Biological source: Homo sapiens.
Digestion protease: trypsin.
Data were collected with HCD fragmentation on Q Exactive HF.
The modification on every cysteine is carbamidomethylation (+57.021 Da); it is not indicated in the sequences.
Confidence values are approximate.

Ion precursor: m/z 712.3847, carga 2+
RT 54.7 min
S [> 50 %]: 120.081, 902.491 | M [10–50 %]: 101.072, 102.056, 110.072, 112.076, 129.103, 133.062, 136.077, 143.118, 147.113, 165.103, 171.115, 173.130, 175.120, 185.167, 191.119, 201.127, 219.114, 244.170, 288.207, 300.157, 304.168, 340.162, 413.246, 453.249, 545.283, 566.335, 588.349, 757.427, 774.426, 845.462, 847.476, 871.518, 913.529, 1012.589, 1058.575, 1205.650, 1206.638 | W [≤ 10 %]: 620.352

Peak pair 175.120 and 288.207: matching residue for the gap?
The observed gap, 113.087, agrees with the residue mass of leucine or isoleucine (L/I), 113.084.

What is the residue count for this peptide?
12 residues.

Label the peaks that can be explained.
immonium F (120.081) | y1 (175.120) | a2 (191.119) | b2 (219.114) | y2 (288.207) | internal-FK[Formyl] (304.168) | y5 (588.349) | y6 (774.426) | y7 (845.462) | y8 (902.491) | y9 (1058.575) | y10 (1205.650)

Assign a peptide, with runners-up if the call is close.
{"AFFK[Formyl]GAWSNVLR": 0.90}

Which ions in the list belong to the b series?
b2.

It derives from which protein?
ADP/ATP translocase 1 (SLC25A4, P12235), residues 269 to 280 (not unique: other genes encoding it, 2).